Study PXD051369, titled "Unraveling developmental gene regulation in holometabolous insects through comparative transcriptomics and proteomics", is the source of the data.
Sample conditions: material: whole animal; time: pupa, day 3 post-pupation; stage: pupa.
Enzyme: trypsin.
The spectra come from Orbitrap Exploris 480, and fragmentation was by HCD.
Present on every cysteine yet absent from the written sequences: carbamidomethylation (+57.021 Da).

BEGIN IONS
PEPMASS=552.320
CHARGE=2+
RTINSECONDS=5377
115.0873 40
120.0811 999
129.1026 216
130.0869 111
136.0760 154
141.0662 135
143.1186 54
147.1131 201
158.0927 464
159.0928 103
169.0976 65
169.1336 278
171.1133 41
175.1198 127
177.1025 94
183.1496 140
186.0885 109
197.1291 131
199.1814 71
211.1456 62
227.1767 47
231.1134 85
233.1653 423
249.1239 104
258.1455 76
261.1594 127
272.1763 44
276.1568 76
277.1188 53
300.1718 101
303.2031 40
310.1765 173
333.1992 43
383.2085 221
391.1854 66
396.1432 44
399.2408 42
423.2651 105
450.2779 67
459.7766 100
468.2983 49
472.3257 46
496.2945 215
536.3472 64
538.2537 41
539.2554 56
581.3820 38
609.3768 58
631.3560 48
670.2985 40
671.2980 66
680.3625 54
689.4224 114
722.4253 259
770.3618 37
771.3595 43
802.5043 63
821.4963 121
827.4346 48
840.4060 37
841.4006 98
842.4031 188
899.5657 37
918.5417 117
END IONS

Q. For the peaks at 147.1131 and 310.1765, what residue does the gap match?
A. Observed 163.0634, residue mass 163.0633, matched to tyrosine (Y).

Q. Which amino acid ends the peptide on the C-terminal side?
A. Lysine, written K.

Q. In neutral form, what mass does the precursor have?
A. The expression (m/z − 1.00728) × 2 evaluates to 1102.625 Da.

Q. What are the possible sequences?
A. {"NAPVWIIYK": "99%"}

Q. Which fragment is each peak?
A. {"158.0927": "a2+", "722.4253": "y5+", "383.2085": "PVW internal", "129.1026": "y1-H2O+", "496.2945": "PVWI internal", "147.1131": "y1+", "310.1765": "y2+", "136.0760": "Imm-Y", "821.4963": "y6+", "918.5417": "y7+", "130.0869": "y1-NH3+", "186.0885": "b2+", "423.2651": "y3+", "159.0928": "Imm-W", "459.7766": "y7++", "536.3472": "y4+", "609.3768": "PVWII internal", "399.2408": "VWI internal"}

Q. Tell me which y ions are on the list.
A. y1, y2, y3, y4, y5, y6 and y7.

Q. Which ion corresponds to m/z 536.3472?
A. Peak m/z 536.3472 -> y4+: the last 4 residues (IIYK), charge 1+.

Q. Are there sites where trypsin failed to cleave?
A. None present.

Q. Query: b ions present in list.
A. b2.